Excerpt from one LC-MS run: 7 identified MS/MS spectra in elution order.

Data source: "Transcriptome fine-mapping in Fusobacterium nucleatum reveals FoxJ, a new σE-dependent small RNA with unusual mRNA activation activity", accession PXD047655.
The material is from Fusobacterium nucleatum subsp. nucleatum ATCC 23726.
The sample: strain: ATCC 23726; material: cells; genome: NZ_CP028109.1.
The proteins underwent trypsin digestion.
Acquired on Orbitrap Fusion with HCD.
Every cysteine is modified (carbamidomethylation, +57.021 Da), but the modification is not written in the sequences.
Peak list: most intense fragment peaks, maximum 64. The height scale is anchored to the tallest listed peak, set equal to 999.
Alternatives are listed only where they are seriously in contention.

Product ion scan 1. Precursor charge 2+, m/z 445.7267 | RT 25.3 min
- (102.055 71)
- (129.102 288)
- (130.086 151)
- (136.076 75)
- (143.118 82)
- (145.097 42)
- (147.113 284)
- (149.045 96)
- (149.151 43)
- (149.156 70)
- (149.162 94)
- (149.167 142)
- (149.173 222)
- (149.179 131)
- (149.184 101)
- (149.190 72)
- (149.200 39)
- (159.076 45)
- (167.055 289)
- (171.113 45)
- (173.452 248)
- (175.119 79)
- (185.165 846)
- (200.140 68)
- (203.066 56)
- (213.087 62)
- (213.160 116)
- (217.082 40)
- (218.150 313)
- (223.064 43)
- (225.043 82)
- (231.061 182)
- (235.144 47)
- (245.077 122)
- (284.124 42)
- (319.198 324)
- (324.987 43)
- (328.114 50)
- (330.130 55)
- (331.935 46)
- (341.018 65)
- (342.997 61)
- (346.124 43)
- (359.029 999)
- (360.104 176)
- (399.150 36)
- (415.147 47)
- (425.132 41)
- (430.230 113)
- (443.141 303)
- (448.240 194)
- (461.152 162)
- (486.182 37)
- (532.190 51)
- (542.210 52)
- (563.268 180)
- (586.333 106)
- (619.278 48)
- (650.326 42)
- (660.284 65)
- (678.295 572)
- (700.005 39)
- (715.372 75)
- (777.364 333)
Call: IVDDETAK, probability 0.99
Calculated mass: 889.4393 Da | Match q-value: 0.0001 | Stretches of unproven order: none
Fragment ions: imm. E at 102.055, y1-H2O at 129.102, y1-NH3 at 130.086, y1 at 147.113, a2 at 185.165, y2-H2O at 200.140, b2 at 213.160, y2 at 218.150, y3 at 319.198, internal-DET-H2O at 328.114, internal-VDD at 330.130, internal-DET at 346.124, internal-DDE at 360.104, y4-H2O at 430.230, y4 at 448.240, internal-DDET at 461.152, y5 at 563.268, y6-H2O at 660.284, y6 at 678.295, y7 at 777.364

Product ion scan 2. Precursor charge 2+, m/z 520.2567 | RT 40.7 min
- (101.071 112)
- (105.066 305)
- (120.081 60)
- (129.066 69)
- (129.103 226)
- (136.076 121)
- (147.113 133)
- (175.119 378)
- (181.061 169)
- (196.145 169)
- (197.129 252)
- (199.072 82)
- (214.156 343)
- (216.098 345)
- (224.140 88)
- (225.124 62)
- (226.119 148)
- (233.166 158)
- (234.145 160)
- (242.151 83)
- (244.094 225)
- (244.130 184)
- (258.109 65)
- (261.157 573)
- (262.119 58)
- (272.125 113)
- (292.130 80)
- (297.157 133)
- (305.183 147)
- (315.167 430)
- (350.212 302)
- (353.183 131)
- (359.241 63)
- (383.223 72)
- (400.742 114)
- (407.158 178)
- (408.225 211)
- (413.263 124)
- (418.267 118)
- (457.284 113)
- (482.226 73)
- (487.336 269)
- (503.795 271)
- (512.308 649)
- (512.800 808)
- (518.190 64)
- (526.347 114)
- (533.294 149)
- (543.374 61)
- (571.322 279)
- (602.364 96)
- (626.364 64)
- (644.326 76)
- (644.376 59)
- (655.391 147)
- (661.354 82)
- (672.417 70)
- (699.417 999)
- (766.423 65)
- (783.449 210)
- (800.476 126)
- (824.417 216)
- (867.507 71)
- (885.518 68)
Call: SQYQDLASK, probability 0.90
Calculated mass: 1038.4982 Da | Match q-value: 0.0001 | Stretches of unproven order: S1-Q2
Fragment ions: imm. Q at 101.071, y1-H2O at 129.103, imm. Y at 136.076, y1 at 147.113, b2-NH3 at 199.072, b2 at 216.098, y2 at 234.145, y3 at 305.183, y4 at 418.267, y5 at 533.294, y6-NH3 at 644.326, y6 at 661.354, y7 at 824.417

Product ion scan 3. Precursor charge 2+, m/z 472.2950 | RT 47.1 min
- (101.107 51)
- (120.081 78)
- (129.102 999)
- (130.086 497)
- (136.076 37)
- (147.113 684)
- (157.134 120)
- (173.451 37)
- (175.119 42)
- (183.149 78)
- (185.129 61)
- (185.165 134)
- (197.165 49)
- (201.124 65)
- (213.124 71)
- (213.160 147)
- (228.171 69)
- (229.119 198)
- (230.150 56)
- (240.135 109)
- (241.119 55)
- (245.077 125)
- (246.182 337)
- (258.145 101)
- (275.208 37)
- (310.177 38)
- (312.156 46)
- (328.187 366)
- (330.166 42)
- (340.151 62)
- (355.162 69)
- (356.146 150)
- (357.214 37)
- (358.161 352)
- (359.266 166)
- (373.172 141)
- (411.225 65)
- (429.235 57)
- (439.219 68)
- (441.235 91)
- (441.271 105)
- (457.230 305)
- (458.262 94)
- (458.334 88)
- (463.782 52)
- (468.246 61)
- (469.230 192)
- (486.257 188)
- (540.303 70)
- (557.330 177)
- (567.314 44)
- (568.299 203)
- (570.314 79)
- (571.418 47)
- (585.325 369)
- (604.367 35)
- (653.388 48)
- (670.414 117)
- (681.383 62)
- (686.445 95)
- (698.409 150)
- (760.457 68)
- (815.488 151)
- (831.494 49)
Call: KEDIVIVK, probability 0.99
Calculated mass: 942.5750 Da | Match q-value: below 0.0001 | Stretches of unproven order: none
Fragment ions: a1 at 101.107, y1-H2O at 129.102, y1-NH3 at 130.086, y1 at 147.113, internal-IV-CO at 185.165, internal-DI-CO at 201.124, internal-IV at 213.160, y2-H2O at 228.171, internal-DI at 229.119, a2 at 230.150, b2-H2O at 240.135, b2-NH3 at 241.119, internal-ED at 245.077, y2 at 246.182, b2 at 258.145, internal-DIV at 328.187, internal-EDI-H2O at 340.151, b3-H2O at 355.162, b3-NH3 at 356.146, internal-EDI at 358.161, y3 at 359.266, b3 at 373.172, internal-DIVI at 441.271, internal-EDIV at 457.230, a4 at 458.262, y4 at 458.334, parent-NH3^2+ at 463.782, b4-H2O at 468.246, b4-NH3 at 469.230, b4 at 486.257, a5 at 557.330, b5-H2O at 567.314, b5-NH3 at 568.299, y5 at 571.418, b5 at 585.325, a6 at 670.414, b6-NH3 at 681.383, y6 at 686.445, b6 at 698.409, y7 at 815.488

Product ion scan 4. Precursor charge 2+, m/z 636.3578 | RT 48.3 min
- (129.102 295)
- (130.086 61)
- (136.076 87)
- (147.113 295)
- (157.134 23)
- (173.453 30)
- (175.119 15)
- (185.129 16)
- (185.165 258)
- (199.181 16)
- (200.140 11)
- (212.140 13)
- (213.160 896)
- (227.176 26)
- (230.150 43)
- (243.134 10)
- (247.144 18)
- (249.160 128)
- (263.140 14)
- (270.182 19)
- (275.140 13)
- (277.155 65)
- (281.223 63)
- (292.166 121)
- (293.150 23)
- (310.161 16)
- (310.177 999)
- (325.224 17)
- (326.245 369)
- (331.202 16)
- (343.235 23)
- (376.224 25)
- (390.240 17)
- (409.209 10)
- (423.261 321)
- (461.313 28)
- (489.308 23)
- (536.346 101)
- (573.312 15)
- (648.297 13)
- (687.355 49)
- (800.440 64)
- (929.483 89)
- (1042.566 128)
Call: TKLELNNVNAR, probability 0.90
Calculated mass: 1270.6993 Da | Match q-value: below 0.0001 | Stretches of unproven order: T1-K2, N7-A10
Fragment ions: y1 at 175.119, b2-H2O at 212.140, b2 at 230.150, b3-H2O at 325.224, b3 at 343.235, y5 at 573.312, y6 at 687.355, y7 at 800.440, y8 at 929.483, y9 at 1042.566

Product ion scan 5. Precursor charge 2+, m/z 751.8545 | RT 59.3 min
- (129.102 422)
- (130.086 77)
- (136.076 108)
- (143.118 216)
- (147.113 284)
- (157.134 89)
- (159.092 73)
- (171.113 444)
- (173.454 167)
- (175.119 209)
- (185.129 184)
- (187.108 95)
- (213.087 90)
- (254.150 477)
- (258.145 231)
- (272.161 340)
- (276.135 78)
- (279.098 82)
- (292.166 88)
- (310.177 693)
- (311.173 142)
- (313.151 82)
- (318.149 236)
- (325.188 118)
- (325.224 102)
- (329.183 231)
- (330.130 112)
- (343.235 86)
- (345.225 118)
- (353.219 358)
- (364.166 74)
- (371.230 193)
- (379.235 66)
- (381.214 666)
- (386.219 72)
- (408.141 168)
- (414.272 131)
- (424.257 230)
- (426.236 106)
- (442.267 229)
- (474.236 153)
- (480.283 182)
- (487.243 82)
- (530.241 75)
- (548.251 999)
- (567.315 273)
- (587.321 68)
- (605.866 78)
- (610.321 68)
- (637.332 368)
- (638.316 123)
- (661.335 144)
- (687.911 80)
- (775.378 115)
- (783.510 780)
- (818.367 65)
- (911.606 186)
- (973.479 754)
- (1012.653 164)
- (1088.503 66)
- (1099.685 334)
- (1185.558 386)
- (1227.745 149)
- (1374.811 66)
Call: GLM(ox)PDPTNLPSGCK, probability 0.99
Calculated mass: 1501.6905 Da | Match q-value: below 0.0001 | Stretches of unproven order: G1-L2, P6-T7, P10-S11, G12-C13
Fragment ions: y1-H2O at 129.102, y1-NH3 at 130.086, a2 at 143.118, y1 at 147.113, b2 at 171.113, b3-CH4SO at 254.150, internal-TNL-H2O at 311.173, internal-PTN at 313.151, b3 at 318.149, internal-NLP at 325.188, internal-TNL at 329.183, y3 at 364.166, internal-PTNL at 426.236, y9^2+ at 487.243, y5-H2O at 530.241, y5 at 548.251, internal-PTNLPS at 610.321, internal-PDPTNL at 638.316, y6 at 661.335, y7 at 775.378, y9 at 973.479, y10 at 1088.503, y11 at 1185.558

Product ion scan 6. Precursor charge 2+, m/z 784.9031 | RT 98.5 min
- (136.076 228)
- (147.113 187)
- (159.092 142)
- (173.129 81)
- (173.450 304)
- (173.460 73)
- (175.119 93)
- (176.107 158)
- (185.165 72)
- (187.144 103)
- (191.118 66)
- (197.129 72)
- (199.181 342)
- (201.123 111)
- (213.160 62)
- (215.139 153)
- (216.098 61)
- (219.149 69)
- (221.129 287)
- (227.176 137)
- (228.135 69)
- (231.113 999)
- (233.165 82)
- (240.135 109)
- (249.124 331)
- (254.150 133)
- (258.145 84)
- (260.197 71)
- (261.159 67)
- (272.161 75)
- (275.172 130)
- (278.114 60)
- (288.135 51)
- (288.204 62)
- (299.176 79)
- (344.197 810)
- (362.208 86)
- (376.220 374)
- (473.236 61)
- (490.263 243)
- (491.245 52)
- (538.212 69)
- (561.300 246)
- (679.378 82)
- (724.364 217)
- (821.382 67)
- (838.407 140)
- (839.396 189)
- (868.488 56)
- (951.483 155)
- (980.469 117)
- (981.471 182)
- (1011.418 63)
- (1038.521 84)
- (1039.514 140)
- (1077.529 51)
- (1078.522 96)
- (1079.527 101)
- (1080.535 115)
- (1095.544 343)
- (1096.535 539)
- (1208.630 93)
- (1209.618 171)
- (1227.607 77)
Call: GTIAFVGEDYVEIR, probability 0.90
Calculated mass: 1567.7882 Da | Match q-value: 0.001 | Stretches of unproven order: G1-I3, A4-F5, G7-D9, Y10-E12
Fragment ions: imm. Y at 136.076, y1 at 175.119, b3-H2O at 254.150, b3 at 272.161, y2 at 288.204, b5 at 490.263, y5 at 679.378, y8 at 980.469
Further peaks fit a co-eluting peptide: FTLIGSLNYANTGAK (2+, m/z 785.41): y1 at 147.113, b2 at 249.124, y3 at 275.172, b3 at 362.208, y4 at 376.220, y6 at 561.300, y7 at 724.364, y8 at 838.407, y9 at 951.483, y10 at 1038.521, y11 at 1095.544, y12 at 1208.630

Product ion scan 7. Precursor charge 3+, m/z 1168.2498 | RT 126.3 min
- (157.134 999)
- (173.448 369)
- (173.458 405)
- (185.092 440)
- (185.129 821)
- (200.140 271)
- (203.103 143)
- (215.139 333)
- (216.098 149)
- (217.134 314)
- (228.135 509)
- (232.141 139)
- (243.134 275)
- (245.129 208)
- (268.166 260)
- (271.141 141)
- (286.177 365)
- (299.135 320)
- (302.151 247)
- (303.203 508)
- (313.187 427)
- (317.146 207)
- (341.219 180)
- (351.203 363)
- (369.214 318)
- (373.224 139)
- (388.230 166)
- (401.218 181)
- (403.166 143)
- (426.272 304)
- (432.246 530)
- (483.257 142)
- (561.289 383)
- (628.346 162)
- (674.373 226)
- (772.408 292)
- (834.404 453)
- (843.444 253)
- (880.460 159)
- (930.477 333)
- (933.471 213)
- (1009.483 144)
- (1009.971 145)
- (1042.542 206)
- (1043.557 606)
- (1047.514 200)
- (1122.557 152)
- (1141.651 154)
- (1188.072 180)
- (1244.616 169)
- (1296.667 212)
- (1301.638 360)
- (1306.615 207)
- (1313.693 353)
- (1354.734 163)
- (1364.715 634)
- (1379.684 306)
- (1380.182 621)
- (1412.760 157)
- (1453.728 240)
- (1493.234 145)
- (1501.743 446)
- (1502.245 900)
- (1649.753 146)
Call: AITTNPFGVNLMLLRPDVEDQMNVCIEEGVK, probability 0.99
Calculated mass: 3501.7306 Da | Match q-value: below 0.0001 | Stretches of unproven order: A1-I2, T4-N5, P6-F7, G8-V9, L13-D17, V18-D20, Q21-M22, G29-K31
Fragment ions: a2 at 157.134, b2 at 185.129, b3-H2O at 268.166, internal-GVN at 271.141, b3 at 286.177, internal-TTN-H2O at 299.135, internal-PFG at 302.151, y3 at 303.203, internal-TTN at 317.146, b4-H2O at 369.214, internal-PFGV at 401.218, internal-CIE at 403.166, y4 at 432.246, b5-H2O at 483.257, y5 at 561.289, internal-PFGVNL at 628.346, y6 at 674.373, y7 at 834.404, y8 at 933.471, y9 at 1047.514, y19^2+ at 1122.557, y20^2+ at 1188.072, y21^2+ at 1244.616, y22^2+ at 1301.638, y11 at 1306.615, y24^2+ at 1379.684, y24^2+ iso1 at 1380.182, y26-NH3^2+ at 1493.234, y26^2+ at 1501.743, y26^2+ iso1 at 1502.245, y14 at 1649.753